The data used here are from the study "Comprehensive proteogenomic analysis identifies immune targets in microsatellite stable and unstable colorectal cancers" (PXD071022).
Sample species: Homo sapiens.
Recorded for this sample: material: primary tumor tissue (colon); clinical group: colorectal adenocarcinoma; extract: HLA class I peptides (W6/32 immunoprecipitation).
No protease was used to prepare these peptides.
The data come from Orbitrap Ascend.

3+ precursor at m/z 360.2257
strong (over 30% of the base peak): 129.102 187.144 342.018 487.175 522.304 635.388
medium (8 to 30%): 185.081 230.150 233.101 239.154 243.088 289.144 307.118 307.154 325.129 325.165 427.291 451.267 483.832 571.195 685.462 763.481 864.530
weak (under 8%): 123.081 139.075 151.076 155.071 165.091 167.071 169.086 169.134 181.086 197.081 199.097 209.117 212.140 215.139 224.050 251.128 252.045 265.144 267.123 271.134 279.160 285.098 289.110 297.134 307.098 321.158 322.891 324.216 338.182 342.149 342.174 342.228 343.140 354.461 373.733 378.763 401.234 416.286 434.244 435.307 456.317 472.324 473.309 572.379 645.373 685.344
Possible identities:
#1 TLTKIALRY (0.99)
Modifications: none
Monoisotopic mass: 1077.6546 Da
Mass error: +0.6 ppm
Species: Homo sapiens
Precursor neutral mass: 1077.655 Da
Annotated peaks: 187.144 [a2] | 215.139 [b2] | 321.158 [y2-NH3] | 338.182 [y2] | 373.733 [y6-NH3++] | 434.244 [y3-NH3] | 451.267 [y3] | 456.317 [LTKI internal] | 522.304 [y4] | 635.388 [y5] | 763.481 [y6] | 864.530 [y7]